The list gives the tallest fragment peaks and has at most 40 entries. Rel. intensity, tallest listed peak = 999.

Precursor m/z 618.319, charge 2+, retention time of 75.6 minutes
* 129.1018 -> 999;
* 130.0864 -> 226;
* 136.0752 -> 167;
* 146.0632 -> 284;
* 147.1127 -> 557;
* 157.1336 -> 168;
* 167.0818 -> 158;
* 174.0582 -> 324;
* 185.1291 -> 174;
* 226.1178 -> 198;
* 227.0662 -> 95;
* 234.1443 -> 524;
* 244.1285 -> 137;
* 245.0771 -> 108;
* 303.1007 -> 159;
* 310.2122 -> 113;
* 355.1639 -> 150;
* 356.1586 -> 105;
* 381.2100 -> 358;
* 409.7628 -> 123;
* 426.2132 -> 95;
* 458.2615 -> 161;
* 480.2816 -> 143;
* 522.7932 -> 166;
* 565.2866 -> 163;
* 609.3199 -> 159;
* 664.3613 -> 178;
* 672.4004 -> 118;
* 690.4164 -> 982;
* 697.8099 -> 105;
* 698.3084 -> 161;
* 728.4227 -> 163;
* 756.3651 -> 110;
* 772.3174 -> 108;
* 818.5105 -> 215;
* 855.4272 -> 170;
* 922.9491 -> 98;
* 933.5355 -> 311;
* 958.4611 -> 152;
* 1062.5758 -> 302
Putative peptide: [Acetyl]-MEDKPLVFSK
Conf.: 0.99
Other contenders: n/a
Molecular formula: C56H90N12O17S; Observed mass: 1234.623 Da
What each peak is: y1 at 147.1127; y2 at 234.1443; y3 at 381.2100; y4 at 480.2816; y6 at 690.4164; y7 at 818.5105; y7++ at 409.7628; y8 at 933.5355; y9 at 1062.5758; b1 at 174.0582; b2 at 303.1007; b6 at 756.3651; b7 at 855.4272; y1-H2O at 129.1018; y1-NH3 at 130.0864; y6-H2O at 672.4004; y8-H2O++ at 458.2615; y9-H2O++ at 522.7932; a1 at 146.0632; p-H2O++ at 609.3199; int(ED-H2O) at 227.0662; int(DK) at 244.1285; int(ED) at 245.0771; int(PLV) at 310.2122

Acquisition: Derived from Cricetulus griseus. The study asks how lowering culture temperature changes the proteome of a monoclonal antibody-producing CHO-K1 cell line. Shake-flask cultures were grown at 37 °C, and after 48 h some flasks were shifted to 31 °C while the others stayed at 37 °C. Cells were sampled for label-free LC-MS/MS proteomics. Recorded for this sample: strain: CHO-K1 (monoclonal antibody producing); material: cells; medium: SFM-II; treatment: 37 °C (no shift). Digestion of the proteins employed trypsin. The measurements used Orbitrap Eclipse as the mass spectrometer and HCD for fragmentation.